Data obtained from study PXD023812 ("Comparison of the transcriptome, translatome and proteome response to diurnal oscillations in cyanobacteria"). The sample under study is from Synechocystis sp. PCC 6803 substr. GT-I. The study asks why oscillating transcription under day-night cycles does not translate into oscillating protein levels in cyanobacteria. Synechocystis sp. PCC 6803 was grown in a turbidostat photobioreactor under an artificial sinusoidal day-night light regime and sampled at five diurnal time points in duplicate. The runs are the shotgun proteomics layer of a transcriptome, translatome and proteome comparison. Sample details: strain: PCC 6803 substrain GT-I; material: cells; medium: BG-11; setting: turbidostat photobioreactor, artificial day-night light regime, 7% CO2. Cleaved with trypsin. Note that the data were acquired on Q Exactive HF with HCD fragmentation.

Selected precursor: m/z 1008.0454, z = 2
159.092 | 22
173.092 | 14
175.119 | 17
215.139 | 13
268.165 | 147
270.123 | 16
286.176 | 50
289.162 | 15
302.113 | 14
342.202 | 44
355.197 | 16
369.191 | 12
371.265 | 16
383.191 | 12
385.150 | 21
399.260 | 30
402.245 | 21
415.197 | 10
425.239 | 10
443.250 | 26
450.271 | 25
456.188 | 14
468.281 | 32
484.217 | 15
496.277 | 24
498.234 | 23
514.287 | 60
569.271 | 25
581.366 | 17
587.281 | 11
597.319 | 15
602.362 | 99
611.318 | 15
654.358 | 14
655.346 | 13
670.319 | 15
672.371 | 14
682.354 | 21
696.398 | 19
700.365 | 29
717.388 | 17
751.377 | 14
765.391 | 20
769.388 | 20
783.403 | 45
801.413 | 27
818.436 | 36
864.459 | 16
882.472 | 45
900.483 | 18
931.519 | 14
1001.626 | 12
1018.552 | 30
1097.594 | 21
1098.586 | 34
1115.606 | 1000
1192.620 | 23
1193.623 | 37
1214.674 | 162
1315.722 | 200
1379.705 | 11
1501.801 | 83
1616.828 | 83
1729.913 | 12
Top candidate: ATLLDWTVPSLTDSILNR
Reliability: 99%
PTMs: none
Elemental formula: C90H147N23O29
Precursor error: +1.4 ppm
Explained intensity: 84%
Backbone bonds with an ion: 15 of 17
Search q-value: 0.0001
From protein: Slr0670 protein (slr0670, P72937)
Residues: 262-279
Neutral mass: 2014.076 Da
Residues whose order the peaks leave open: A1-T2, S14-I15
Assignments:
159.09 → imm(W)
173.09 → b2
175.12 → y1
215.14 → internal-TL
268.17 → b3-H2O
286.18 → b3
289.16 → y2
302.11 → internal-DW
342.20 → internal-LLD
371.27 → a4
399.26 → b4
402.25 → y3
415.20 → internal-LDW
443.25 → internal-TLLD
496.28 → b5-H2O
514.29 → b5
602.36 → y5
672.37 → a6
682.35 → b6-H2O
700.37 → b6
717.39 → y6
783.40 → b7-H2O
801.41 → b7
818.44 → y7
882.47 → b8-H2O
900.48 → b8
931.52 → y8
1018.55 → y9
1097.59 → y10-H2O
1098.59 → y10-NH3
1115.61 → y10
1214.67 → y11
1315.72 → y12
1501.80 → y13
1616.83 → y14
1729.91 → y15